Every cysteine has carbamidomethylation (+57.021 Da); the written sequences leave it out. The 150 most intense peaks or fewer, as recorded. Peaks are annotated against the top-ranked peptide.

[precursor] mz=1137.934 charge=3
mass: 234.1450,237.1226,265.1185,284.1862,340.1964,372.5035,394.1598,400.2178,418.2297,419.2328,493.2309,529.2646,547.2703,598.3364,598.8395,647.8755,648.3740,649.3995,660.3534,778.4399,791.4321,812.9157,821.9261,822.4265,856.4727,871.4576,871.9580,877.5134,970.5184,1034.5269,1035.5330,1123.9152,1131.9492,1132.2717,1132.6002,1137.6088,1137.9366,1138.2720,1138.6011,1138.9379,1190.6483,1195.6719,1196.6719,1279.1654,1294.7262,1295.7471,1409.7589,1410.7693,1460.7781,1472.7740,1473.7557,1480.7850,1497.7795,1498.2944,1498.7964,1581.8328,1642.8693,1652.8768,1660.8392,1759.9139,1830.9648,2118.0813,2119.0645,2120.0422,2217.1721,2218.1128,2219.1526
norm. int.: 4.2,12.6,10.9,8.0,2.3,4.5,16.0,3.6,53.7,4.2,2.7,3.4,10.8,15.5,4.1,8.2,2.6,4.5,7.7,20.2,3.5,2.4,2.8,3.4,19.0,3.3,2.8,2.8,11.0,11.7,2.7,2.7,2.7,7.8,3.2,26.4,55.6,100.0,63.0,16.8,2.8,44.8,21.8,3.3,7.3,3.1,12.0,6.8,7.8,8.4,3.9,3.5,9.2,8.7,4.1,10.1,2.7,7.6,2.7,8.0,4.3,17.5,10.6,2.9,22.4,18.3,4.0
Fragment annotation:
234.1450 → y2
418.2297 → y4
547.2703 → y5
660.3534 → y6
856.4727 → y8
970.5184 → y9
1195.6719 → y11
598.3364 → y11(2+)
1294.7262 → y12
647.8755 → y12(2+)
1409.7589 → y13
1480.7850 → y14
1581.8328 → y15
791.4321 → y15(2+)
1652.8768 → y16
265.1185 → b2
394.1598 → b3
493.2309 → b4
1034.5269 → b9
1472.7740 → b13
1660.8392 → b15
1759.9139 → b16
1830.9648 → b17
2118.0813 → b20
2217.1721 → b21
1497.7795 → b28(2+)
400.2178 → y4-H2O
529.2646 → y5-H2O
1642.8693 → b15-H2O
821.9261 → b15-H2O(2+)
822.4265 → b15-NH3(2+)
871.4576 → b16-H2O(2+)
237.1226 → a2
1131.9492 → parent-H2O(3+)
1132.2717 → parent-NH3(3+)
1137.9366 → parent(3+)
340.1964 → int(PKN)
649.3995 → int(PKNPVL)
419.2328 → y4 13C
598.8395 → y11(2+) 13C
648.3740 → y12(2+) 13C
871.9580 → b16-H2O(2+) 13C
1035.5330 → b9 13C
1132.6002 → parent-NH3(3+) 13C
1138.2720 → parent(3+) 13C
1138.6011 → parent(3+) 13C2
1138.9379 → parent(3+) 13C3
1196.6719 → y11 13C
1410.7693 → y13 13C
Potential peptides:
  TYEVTGNLRPLLDTSVATADVPKNPVLEPSSK 99%
Formula: C150H247N39O51 | Intensity explained: 83% | Bonds covered: 18 of 31 | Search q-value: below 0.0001 | Protein: PEGA domain-containing protein (MXAN_5738, Q1D0E8) | Location: 214-245 | Observed mass: 3410.780 Da

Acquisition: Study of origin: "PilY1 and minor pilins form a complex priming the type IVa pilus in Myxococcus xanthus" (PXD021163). The origin of the sample is Myxococcus xanthus DK 1622. Experimental condition: strain: DK1622 derivative. The protease here was trypsin. Recorded on Q Exactive.